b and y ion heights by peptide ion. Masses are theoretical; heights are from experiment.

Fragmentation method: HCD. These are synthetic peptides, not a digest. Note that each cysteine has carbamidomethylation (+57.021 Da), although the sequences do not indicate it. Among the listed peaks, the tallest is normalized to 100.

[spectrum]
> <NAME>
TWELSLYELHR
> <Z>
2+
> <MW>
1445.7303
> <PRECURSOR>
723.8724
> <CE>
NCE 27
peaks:
175.1190=13% y1;
288.1343=96% b2;
312.1779=14% y2;
415.7296=1% y6²⁺;
417.1768=72% b3;
425.2619=15% y3;
459.2456=2% y7²⁺;
515.7877=6% y8²⁺;
530.2609=11% b4;
554.3045=22% y4;
580.3090=18% y9²⁺;
617.2930=6% b5;
673.3486=12% y10²⁺;
717.3679=56% y5;
730.3770=2% b6;
830.4519=36% y6;
893.4404=1% b7;
917.4839=100% y7;
1022.4829=2% b8;
1030.5680=66% y8;
1135.5670=1% b9;
1159.6106=92% y9;
1272.6259=3% b10;
1345.6899=1% y10

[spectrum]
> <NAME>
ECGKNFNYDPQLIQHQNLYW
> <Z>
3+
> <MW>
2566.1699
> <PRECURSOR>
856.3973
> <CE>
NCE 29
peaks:
205.0972=100% y1;
290.0805=8% b2;
368.1605=84% y2;
564.7244=7% b9²⁺;
589.2399=9% b5;
733.8221=5% b12²⁺;
736.3083=13% b6;
850.3512=8% b7;
922.9229=5% b15²⁺;
1043.9736=39% b17²⁺;
1100.5156=20% b18²⁺;
1128.4415=57% b9;
1439.7430=6% y11

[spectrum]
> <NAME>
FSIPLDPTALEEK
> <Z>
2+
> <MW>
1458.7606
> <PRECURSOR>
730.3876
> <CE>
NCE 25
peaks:
147.1128=1% y1;
235.1077=10% b2;
276.1554=1% y2;
348.1918=2% b3;
394.2134=1% y7²⁺;
405.1980=1% y3;
445.2445=1% b4;
451.7269=1% y8²⁺;
508.2690=1% y9²⁺;
518.2820=1% y4;
556.7953=100% y10²⁺;
558.3286=1% b5;
589.3192=1% y5;
613.3373=15% y11²⁺;
656.8534=1% y12²⁺;
673.3555=1% b6;
690.3668=1% y6;
770.4083=1% b7;
787.4196=14% y7;
871.4560=1% b8;
902.4465=9% y8;
942.4931=1% b9;
1015.5306=4% y9;
1055.5771=1% b10;
1112.5834=54% y10;
1184.6198=1% b11;
1225.6675=1% y11;
1312.6995=1% y12

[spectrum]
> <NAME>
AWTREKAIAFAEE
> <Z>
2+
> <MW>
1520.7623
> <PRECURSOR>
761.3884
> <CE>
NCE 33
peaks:
148.0604=45% y1;
258.1237=51% b2;
277.1030=41% y2;
359.1714=4% b3;
386.7086=6% b6²⁺;
422.2272=24% b7²⁺;
478.7693=19% b8²⁺;
495.2086=20% y4;
514.2878=26% b9²⁺;
515.2725=22% b4;
566.2457=8% y5;
587.8220=34% b10²⁺;
623.3406=16% b11²⁺;
644.3151=19% b5;
679.3297=9% y6;
687.8619=25% b12²⁺;
772.4100=43% b6;
843.4471=80% b7;
956.5312=100% b8;
1027.5684=100% b9;
1174.6367=56% b10;
1245.6738=35% b11;
1264.6532=9% y11;
1374.7164=5% b12

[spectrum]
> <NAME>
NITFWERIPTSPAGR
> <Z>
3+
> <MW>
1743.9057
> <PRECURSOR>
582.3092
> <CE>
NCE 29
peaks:
175.1190=2% y1;
200.6188=1% y4²⁺;
228.1343=16% b2;
244.1348=1% y5²⁺;
303.1775=1% y3;
329.1819=4% b3;
343.1850=4% y7²⁺;
400.2303=3% y4;
474.2403=2% b7²⁺;
476.2504=1% b4;
477.7776=3% y9²⁺;
487.2623=2% y5;
542.2989=6% y10²⁺;
579.3087=1% b9²⁺;
588.3100=2% y6;
635.3386=22% y11²⁺;
673.3486=1% b11²⁺;
685.3628=10% y7;
708.8727=28% y12²⁺;
759.3966=100% y13²⁺;
798.4468=1% y8;
815.9387=1% y14²⁺;
947.4734=1% b7;
1060.5575=1% b8

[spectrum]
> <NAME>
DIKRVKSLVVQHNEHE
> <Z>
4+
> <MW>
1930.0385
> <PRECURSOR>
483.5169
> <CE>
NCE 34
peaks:
148.0604=100% y1;
229.1183=15% b2;
285.1194=18% y2;
333.1355=13% y5²⁺;
370.7425=8% b6²⁺;
446.6990=10% y7²⁺;
470.8005=6% b8²⁺;
496.2332=14% y8²⁺;
520.3348=32% b9²⁺;
525.6181=5% y13³⁺;
528.2049=17% y4;
552.7753=32% y9²⁺;
568.3164=39% y14³⁺;
569.8690=18% b10²⁺;
595.3357=8% b15³⁺;
633.8983=8% b11²⁺;
665.2638=27% y5;
793.3223=7% y6;
892.3907=4% y7

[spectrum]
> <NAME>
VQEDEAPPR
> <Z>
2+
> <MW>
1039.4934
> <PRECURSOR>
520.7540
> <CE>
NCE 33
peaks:
175.1190=23% y1;
228.1343=38% b2;
272.1717=8% y2;
357.1768=6% b3;
369.2245=45% y3;
440.2616=27% y4;
471.2198=3% y8²⁺;
569.3042=19% y5;
684.3311=27% y6;
813.3737=100% y7;
941.4323=5% y8